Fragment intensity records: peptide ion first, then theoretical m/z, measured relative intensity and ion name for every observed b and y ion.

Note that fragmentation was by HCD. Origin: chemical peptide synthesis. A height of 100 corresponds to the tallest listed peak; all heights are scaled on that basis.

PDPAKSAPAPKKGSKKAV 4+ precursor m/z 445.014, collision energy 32
> 118.086 10 = y1
> 189.123 16 = y2
> 213.087 100 = b2
> 255.140 3 = b5²⁺
> 295.187 3 = y6²⁺
> 298.656 7 = b6²⁺
> 310.140 11 = b3
> 314.875 2 = y9³⁺
> 317.218 16 = y3
> 334.174 15 = b7²⁺
> 354.198 1 = b11³⁺
> 359.235 11 = y7²⁺
> 370.905 41 = y11³⁺
> 381.177 22 = b4
> 382.701 1 = b8²⁺
> 394.584 2 = y12³⁺
> 396.896 1 = b12³⁺
> 418.219 3 = b9²⁺
> 423.282 6 = y8²⁺
> 423.594 1 = y13³⁺
> 466.293 7 = y14³⁺
> 471.808 84 = y9²⁺
> 489.972 9 = y15³⁺
> 507.327 24 = y10²⁺
> 509.272 7 = b5
> 522.323 78 = y16³⁺
> 530.310 2 = b16³⁺
> 532.345 3 = y5
> 553.990 1 = b17³⁺
> 555.853 76 = y11²⁺
> 560.665 16 = y17³⁺
> 589.367 21 = y6
> 591.372 14 = y12²⁺
> 596.304 2 = b6
> 623.351 9 = b13²⁺
> 634.888 28 = y13²⁺
> 698.935 15 = y14²⁺
> 717.462 17 = y7
> 734.454 12 = y15²⁺
> 835.431 2 = b9
> 845.557 4 = y8
> 942.609 12 = y9
> 1013.647 2 = y10
> 1110.699 3 = y11

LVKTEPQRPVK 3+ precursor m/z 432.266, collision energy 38
> 147.113 23 = y1
> 213.160 17 = b2
> 343.234 8 = y3
> 362.727 37 = y6²⁺
> 477.772 10 = y8²⁺
> 541.819 19 = y9²⁺
> 591.354 7 = y10²⁺
> 627.394 9 = y5
> 724.446 100 = y6
> 853.489 27 = y7
> 954.537 63 = y8

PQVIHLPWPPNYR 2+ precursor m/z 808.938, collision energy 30
> 175.119 24 = y1
> 226.119 20 = b2
> 325.187 29 = b3
> 338.182 4 = y2
> 438.271 14 = b4
> 575.330 28 = b5
> 646.331 23 = y5
> 688.414 32 = b6
> 696.383 4 = y11²⁺
> 832.410 3 = y6
> 929.463 100 = y7
> 971.546 4 = b8
> 1042.547 22 = y8
> 1179.606 28 = y9
> 1292.690 9 = y10

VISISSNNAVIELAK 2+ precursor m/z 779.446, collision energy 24
> 147.113 11 = y1
> 213.160 76 = b2
> 218.150 20 = y2
> 300.192 46 = b3
> 331.234 13 = y3
> 460.277 23 = y4
> 500.308 15 = b5
> 573.361 16 = y5
> 629.854 8 = y12²⁺
> 672.429 15 = y6
> 673.370 28 = y13²⁺
> 743.466 8 = y7
> 857.509 12 = y8
> 971.552 12 = y9
> 1058.584 41 = y10
> 1098.615 12 = b11
> 1145.616 100 = y11
> 1258.700 14 = y12
> 1345.732 60 = y13

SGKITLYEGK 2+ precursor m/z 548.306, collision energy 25
> 145.061 3 = b2
> 147.113 10 = y1
> 204.134 70 = y2
> 273.156 56 = b3
> 333.177 19 = y3
> 382.221 1 = b7²⁺
> 386.240 79 = b4
> 446.742 1 = b8²⁺
> 475.253 1 = b9²⁺
> 476.279 67 = y8²⁺
> 487.287 15 = b5
> 496.240 28 = y4
> 504.790 24 = y9²⁺
> 600.372 15 = b6
> 609.324 22 = y5
> 710.372 100 = y6
> 763.435 8 = b7
> 823.456 77 = y7
> 892.477 19 = b8
> 949.499 4 = b9
> 951.551 3 = y8
> 1008.572 1 = y9

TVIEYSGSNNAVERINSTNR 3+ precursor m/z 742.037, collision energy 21
> 201.123 61 = b2
> 314.207 23 = b3
> 430.738 2 = y7²⁺
> 443.250 20 = b4
> 544.794 2 = y9²⁺
> 606.313 7 = b5
> 637.334 2 = y11²⁺
> 693.345 6 = b6
> 694.355 7 = y12²⁺
> 737.871 11 = y13²⁺
> 766.382 50 = y14²⁺
> 809.898 73 = y15²⁺
> 891.430 88 = y16²⁺
> 955.951 80 = y17²⁺
> 1012.493 100 = y18²⁺

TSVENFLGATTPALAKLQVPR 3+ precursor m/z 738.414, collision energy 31
> 175.119 4 = y1
> 189.087 13 = b2
> 272.172 9 = y2
> 288.155 6 = b3
> 371.240 4 = y3
> 417.198 7 = b4
> 499.299 5 = y4
> 531.241 5 = b5
> 546.848 37 = y10²⁺
> 597.372 14 = y11²⁺
> 612.383 9 = y5
> 647.896 15 = y12²⁺
> 678.309 9 = b6
> 683.414 12 = y13²⁺
> 711.925 100 = y14²⁺
> 740.478 7 = y6
> 768.467 64 = y15²⁺
> 811.515 11 = y7
> 842.001 25 = y16²⁺
> 899.023 22 = y17²⁺
> 924.599 4 = y8
> 963.544 24 = y18²⁺
> 995.636 4 = y9
> 1013.078 4 = y19²⁺
> 1092.689 49 = y10
> 1193.736 7 = y11
> 1294.784 6 = y12
> 1422.843 7 = y14

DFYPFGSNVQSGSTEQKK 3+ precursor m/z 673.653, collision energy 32
> 147.113 6 = y1
> 263.103 37 = b2
> 275.208 4 = y2
> 403.266 3 = y3
> 426.166 5 = b3
> 432.725 2 = y8²⁺
> 496.754 1 = y9²⁺
> 546.288 1 = y10²⁺
> 603.310 1 = y11²⁺
> 633.357 3 = y5
> 646.826 2 = y12²⁺
> 675.336 11 = y13²⁺
> 720.389 3 = y6
> 748.871 14 = y14²⁺
> 777.410 7 = y7
> 797.397 100 = y15²⁺
> 864.442 22 = y8
> 878.929 10 = y16²⁺
> 992.501 9 = y9
> 1091.569 3 = y10
> 1205.612 2 = y11
> 1349.666 5 = y13
> 1496.734 1 = y14

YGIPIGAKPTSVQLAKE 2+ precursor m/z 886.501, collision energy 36
> 148.060 2 = y1
> 221.092 63 = b2
> 276.155 100 = y2
> 334.176 18 = b3
> 347.193 37 = y3
> 431.229 24 = b4
> 438.245 2 = y8²⁺
> 460.277 18 = y4
> 486.772 1 = y9²⁺
> 543.303 1 = b11²⁺
> 544.313 4 = b5
> 550.819 2 = y10²⁺
> 588.335 12 = y5
> 601.334 4 = b6
> 614.848 4 = y12²⁺
> 671.390 4 = y13²⁺
> 672.372 7 = b7
> 687.404 6 = y6
> 713.409 1 = b14²⁺
> 719.917 15 = y14²⁺
> 774.436 9 = y7
> 800.466 4 = b8
> 875.483 4 = y8
> 897.519 2 = b9
> 972.536 60 = y9
> 1085.599 2 = b11
> 1100.631 12 = y10
> 1171.668 4 = y11
> 1184.667 4 = b12
> 1228.690 20 = y12
> 1312.726 3 = b13
> 1341.774 5 = y13
> 1438.826 16 = y14